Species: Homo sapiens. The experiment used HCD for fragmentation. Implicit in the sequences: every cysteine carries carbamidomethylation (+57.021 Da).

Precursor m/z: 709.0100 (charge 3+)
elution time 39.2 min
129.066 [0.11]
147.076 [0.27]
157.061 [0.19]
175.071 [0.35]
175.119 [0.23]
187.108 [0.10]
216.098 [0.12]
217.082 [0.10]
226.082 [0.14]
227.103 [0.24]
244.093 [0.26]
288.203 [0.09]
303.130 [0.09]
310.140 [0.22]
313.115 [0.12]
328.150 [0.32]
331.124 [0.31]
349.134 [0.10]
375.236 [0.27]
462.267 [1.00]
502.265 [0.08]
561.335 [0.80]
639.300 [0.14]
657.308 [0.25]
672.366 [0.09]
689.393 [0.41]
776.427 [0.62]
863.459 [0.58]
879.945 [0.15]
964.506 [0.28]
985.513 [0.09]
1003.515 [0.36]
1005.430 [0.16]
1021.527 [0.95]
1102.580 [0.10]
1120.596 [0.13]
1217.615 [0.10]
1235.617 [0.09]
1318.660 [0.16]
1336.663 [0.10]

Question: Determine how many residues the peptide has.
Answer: A total of 21 residues.

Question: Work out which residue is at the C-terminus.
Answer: That is arginine (R).

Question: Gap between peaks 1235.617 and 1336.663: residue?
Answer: The residue mass of threonine (T) is 101.048, which matches the gap of 101.046.

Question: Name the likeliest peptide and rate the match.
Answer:
  SSSSPETLTDVGTSSQVSSLR - 90%

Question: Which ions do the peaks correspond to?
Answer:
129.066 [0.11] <unassigned>
147.076 [0.27] <a2>
157.061 [0.19] <b2-H2O>
175.071 [0.35] <b2>
175.119 [0.23] <y1>
187.108 [0.10] <int(VS)>
216.098 [0.12] <int(SQ)>
217.082 [0.10] <int(TD)>
226.082 [0.14] <unassigned>
227.103 [0.24] <int(PE)>
244.093 [0.26] <b3-H2O>
288.203 [0.09] <y2>
303.130 [0.09] <int(SSQ)>
310.140 [0.22] <int(PET-H2O)>
313.115 [0.12] <unassigned>
328.150 [0.32] <int(PET)>
331.124 [0.31] <b4-H2O>
349.134 [0.10] <b4>
375.236 [0.27] <y3>
462.267 [1.00] <y4>
502.265 [0.08] <y10-H2O++>
561.335 [0.80] <y5>
639.300 [0.14] <unassigned>
657.308 [0.25] <int(PETLTD)>
672.366 [0.09] <y6-NH3>
689.393 [0.41] <y6>
776.427 [0.62] <y7>
863.459 [0.58] <y8>
879.945 [0.15] <y17-H2O++>
964.506 [0.28] <y9>
985.513 [0.09] <unassigned>
1003.515 [0.36] <y10-H2O>
1005.430 [0.16] <b10>
1021.527 [0.95] <y10>
1102.580 [0.10] <y11-H2O>
1120.596 [0.13] <y11>
1217.615 [0.10] <y12-H2O>
1235.617 [0.09] <y12>
1318.660 [0.16] <y13-H2O>
1336.663 [0.10] <y13>

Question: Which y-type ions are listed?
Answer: y1, y2, y3, y4, y5, y6, y7, y8, y9, y10, y11, y12 and y13.